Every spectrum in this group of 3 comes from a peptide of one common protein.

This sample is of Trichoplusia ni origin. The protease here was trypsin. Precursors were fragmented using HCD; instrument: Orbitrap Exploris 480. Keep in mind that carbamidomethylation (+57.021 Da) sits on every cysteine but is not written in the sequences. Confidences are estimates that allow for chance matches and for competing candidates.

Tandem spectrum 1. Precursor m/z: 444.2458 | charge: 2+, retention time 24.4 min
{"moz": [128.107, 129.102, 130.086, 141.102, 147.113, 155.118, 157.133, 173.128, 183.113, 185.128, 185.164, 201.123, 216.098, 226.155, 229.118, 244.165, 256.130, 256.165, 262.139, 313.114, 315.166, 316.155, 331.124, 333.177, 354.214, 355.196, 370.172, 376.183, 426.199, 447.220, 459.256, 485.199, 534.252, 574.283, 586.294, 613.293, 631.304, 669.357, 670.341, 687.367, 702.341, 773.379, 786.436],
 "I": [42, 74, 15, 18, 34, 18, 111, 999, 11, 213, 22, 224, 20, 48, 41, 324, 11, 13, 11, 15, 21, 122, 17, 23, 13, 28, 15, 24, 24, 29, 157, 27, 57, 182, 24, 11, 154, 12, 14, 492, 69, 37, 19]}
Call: TVIDSQPK
ID confidence: confident, 99%
Runners-up: n/a
Peak assignments:
mz,ion
147.113,y1+
244.165,y2+
459.256,y4+
574.283,y5+
687.367,y6+
786.436,y7+
201.123,b2+
129.102,y1-H2O+
130.086,y1-NH3+
226.155,y2-H2O+
354.214,y3-H2O+
355.196,y3-NH3+
669.357,y6-H2O+
670.341,y6-NH3+
183.113,b2-H2O+
173.128,a2+
216.098,int(SQ)
229.118,int(ID)
313.114,int(DSQ-H2O)
331.124,int(DSQ)

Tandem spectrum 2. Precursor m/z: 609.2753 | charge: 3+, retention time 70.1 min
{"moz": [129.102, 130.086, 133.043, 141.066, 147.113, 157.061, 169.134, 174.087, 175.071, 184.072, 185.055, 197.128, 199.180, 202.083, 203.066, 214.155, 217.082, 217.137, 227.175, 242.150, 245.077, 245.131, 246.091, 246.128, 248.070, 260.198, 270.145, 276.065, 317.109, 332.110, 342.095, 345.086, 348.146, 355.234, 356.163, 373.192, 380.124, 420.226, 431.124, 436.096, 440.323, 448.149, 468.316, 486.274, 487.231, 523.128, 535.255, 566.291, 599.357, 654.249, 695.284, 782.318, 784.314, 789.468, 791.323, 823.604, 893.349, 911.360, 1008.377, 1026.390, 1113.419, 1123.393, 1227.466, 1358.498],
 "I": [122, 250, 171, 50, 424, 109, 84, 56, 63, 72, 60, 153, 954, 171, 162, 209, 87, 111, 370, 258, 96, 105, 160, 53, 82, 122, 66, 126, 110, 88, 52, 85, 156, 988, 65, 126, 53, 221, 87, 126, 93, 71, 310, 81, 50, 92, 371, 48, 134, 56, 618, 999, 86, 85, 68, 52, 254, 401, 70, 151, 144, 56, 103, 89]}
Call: LIQLMNSDESCDCIK
ID confidence: confident, 99%
Runners-up: n/a
Peak assignments:
mz,ion
147.113,y1+
260.198,y2+
420.226,y3+
535.255,y4+
695.284,y5+
348.146,y5++
782.318,y6+
911.360,y7+
1026.390,y8+
1113.419,y9+
1227.466,y10+
1358.498,y11+
227.175,b2+
355.234,b3+
468.316,b4+
599.357,b5+
129.102,y1-H2O+
130.086,y1-NH3+
893.349,y7-H2O+
1008.377,y8-H2O+
791.323,y13-H2O++
199.180,a2+
440.323,a4+
174.087,int(NS-CO)
175.071,int(SD-CO)
184.072,int(NS-H2O)
185.055,int(SD-H2O)
202.083,int(NS)
203.066,int(SD)
214.155,int(IQ-CO)
217.082,int(ES)
217.137,int(LM-CO)
242.150,int(IQ)
245.077,int(DE)
245.131,int(LM)
246.091,int(MN)
248.070,int(SC)
276.065,int(CD)
317.109,int(NSD)
332.110,int(SDE)
373.192,int(QLM)
436.096,int(CDC)
448.149,int(MNSD)
486.274,int(IQLM)
487.231,int(QLMN)
523.128,int(SCDC)
133.043,immonium C(cam)

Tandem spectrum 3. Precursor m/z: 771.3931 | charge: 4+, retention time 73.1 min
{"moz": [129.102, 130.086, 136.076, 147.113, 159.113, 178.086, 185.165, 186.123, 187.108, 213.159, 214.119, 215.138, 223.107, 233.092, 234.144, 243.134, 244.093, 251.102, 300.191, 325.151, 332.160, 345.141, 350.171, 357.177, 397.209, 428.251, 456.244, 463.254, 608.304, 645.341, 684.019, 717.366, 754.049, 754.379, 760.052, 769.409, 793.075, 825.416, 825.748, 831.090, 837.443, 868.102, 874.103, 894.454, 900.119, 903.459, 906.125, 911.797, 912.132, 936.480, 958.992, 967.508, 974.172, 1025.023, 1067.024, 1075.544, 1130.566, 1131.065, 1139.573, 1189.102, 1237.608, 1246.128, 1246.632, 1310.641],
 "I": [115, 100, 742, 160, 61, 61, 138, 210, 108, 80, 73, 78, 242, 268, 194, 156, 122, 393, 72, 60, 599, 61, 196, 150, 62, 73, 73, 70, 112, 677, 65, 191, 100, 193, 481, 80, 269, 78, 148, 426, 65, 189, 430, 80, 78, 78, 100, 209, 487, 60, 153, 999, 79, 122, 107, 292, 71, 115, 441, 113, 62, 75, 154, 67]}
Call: YSVLENVQTDPTSLRATRDNITPNYSK
ID confidence: confident, 99%
Runners-up: n/a
Peak assignments:
mz,ion
147.113,y1+
234.144,y2+
397.209,y3+
608.304,y5+
936.480,y8+
967.508,y17++
645.341,y17+++
1025.023,y18++
1075.544,y19++
717.366,y19+++
1139.573,y20++
760.052,y20+++
1189.102,y21++
793.075,y21+++
1246.128,y22++
831.090,y22+++
1310.641,y23++
874.103,y23+++
911.797,y24+++
251.102,b2+
350.171,b3+
463.254,b4+
1131.065,b20++
754.379,b20+++
825.748,b22+++
129.102,y1-H2O+
130.086,y1-NH3+
958.992,y17-NH3++
1067.024,y19-NH3++
1130.566,y20-H2O++
1237.608,y22-NH3++
233.092,b2-H2O+
332.160,b3-H2O+
223.107,a2+
159.113,int(SV-CO)
185.165,int(VL-CO)
186.123,int(NV-CO)
187.108,int(SV)
213.159,int(VL)
214.119,int(NV)
215.138,int(IT)
243.134,int(LE)
244.093,int(EN)
300.191,int(SVL)
345.141,int(QTD)
357.177,int(LEN)
456.244,int(VLEN)
136.076,immonium Y
912.132,y24+++ M+1
1246.632,y22++ M+1

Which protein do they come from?
Eukaryotic translation initiation factor 4 gamma 3 isoform X1 (LOC113495640, A0A7E5VPR5).